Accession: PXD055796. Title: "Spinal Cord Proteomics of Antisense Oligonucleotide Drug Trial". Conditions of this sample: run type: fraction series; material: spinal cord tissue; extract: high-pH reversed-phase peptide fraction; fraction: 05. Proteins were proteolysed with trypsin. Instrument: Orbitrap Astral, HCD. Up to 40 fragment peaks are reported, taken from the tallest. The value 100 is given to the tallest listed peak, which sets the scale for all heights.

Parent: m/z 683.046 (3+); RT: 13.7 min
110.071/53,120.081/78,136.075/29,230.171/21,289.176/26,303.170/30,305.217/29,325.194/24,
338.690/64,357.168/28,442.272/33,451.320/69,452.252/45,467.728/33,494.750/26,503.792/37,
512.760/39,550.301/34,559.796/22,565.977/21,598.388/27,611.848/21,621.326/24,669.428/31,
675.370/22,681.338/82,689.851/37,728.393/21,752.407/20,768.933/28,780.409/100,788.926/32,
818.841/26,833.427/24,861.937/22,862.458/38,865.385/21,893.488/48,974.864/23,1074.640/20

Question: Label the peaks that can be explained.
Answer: y1 at 451.320, y2 at 598.388, y3 at 669.428, b2 at 550.301, b3 at 681.338, b4 at 780.409, b5 at 893.488, y6-17(2+) at 512.760, a4 at 752.407, Imm-F at 120.081

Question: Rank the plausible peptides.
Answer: (+304.21)-NMMVLIENEAFK(+304.21), probability 0.99